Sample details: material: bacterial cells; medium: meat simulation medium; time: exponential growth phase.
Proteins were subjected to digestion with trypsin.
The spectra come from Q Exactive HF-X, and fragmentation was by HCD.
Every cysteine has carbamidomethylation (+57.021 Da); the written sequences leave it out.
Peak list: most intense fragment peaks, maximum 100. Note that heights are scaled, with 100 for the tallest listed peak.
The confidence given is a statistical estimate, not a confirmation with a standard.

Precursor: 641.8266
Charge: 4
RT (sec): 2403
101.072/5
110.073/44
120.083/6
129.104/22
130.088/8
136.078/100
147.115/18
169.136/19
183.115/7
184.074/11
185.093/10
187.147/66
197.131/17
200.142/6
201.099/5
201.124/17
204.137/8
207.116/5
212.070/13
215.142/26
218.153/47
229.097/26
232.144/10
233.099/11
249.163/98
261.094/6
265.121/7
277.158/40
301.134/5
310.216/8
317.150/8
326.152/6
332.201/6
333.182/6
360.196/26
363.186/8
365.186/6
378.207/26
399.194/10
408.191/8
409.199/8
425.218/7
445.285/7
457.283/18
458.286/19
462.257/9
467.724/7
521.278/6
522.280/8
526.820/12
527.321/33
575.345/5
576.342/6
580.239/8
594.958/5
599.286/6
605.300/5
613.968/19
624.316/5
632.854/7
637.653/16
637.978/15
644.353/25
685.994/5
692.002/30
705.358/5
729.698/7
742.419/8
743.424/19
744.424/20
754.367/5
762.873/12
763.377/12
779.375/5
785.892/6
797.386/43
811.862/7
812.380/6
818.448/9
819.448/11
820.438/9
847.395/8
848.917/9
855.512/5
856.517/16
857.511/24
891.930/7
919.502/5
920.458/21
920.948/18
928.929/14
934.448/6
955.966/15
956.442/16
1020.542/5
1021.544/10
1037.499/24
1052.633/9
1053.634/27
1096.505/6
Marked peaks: Imm-Y 136.078, a2 249.163, internal TI-CO 187.147, y2 218.153, Imm-H 110.073, y7 797.386, b2 277.158, y19+++ 692.002, b3 378.207, b3-H2O 360.196, internal TI 215.142, y19++ 1037.499, y1-H2O 129.104, y17++ 920.458, y17+++ 613.968, y1 147.115, y2-NH3 201.124, internal TI-H2O 197.131, y18+++ 637.653, y18++ 955.966, y21+++ 763.377, y7++ 399.194, y1-NH3 130.088, y8++ 467.724, y16++ 891.930, internal YT 265.121, y20+++ 729.698, y8 934.448, y3 333.182, y14++ 785.892, y2-H2O 200.142, y5 599.286, y16+++ 594.958, y7-H2O 779.375
Top candidate: LYTIYAGPDHIEGTVHPTHEDAK
How sure: 99%
Modifications: none
Elemental formula: C115H170N30O37
Calculated mass: 2563.2343 Da
Explained intensity: 54%
Bonds covered: 13 of 22
Protein match: Cupin type-2 domain-containing protein (BN424_mp0067, A0A1Z5AYQ9)
Protein positions: 112-134
Species: Carnobacterium maltaromaticum
Stretches of unproven order: L1-Y2, P8-D9, H10-V15, P17-T18, H19-E20